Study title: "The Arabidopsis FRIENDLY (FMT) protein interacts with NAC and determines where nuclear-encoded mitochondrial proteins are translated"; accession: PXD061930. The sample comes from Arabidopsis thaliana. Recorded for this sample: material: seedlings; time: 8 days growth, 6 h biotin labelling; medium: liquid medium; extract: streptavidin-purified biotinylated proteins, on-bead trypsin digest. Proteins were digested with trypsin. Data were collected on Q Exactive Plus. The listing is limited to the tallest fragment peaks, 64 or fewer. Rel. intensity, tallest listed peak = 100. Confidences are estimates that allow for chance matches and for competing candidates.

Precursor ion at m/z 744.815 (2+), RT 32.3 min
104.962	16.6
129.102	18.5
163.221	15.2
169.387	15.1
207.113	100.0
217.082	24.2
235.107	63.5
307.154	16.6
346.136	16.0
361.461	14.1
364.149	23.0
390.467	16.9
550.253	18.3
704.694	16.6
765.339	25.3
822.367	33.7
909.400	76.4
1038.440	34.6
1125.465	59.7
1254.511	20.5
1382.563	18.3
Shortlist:
- SFESESGSQGGSSSR [99%]
Mods: none | Chemical formula: C57H89N19O28 | Calculated monoisotopic mass: 1487.6124 Da | Intensity explained: 77% | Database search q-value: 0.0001 | Observed mass: 1487.615 Da
Interpreted peaks: 550.25 y6; 765.34 y8 +SQ; 822.37 y9 +G; 909.40 y10 +S; 1038.44 y11 +E; 1125.47 y12 +S; 1254.51 y13 +E; 235.11 b2 +SF; 364.15 b3 +E; 346.14 b3-H2O; 207.11 a2; 217.08 internal ES